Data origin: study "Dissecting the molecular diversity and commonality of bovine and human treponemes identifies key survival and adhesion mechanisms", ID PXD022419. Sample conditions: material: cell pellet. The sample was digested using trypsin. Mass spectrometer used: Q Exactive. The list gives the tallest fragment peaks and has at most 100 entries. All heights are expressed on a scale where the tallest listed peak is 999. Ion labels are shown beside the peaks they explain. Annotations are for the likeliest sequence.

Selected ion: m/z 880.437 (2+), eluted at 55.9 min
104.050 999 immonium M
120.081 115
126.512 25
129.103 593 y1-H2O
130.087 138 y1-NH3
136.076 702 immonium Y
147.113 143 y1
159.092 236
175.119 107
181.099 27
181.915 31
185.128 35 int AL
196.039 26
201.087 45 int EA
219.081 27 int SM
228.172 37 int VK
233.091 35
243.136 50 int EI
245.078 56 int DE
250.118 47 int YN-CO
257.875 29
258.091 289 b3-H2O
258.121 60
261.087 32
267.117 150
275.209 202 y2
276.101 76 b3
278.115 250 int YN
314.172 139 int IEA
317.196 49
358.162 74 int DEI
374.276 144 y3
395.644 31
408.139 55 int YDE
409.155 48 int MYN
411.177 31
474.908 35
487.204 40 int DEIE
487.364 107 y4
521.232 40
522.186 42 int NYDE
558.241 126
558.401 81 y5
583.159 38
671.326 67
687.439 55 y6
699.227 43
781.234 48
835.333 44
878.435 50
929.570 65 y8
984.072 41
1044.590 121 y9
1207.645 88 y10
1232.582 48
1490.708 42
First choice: GSMYNYDEIEALVKK
Chance of being right: 0.99
Next best: n/a
Modifications: none
Monoisotopic mass: 1758.8498 Da
Explained intensity: 75%
Bond coverage: 10 of 14
Protein: Transketolase (tkt, A0A0B7GWP7)
Protein positions: 217-231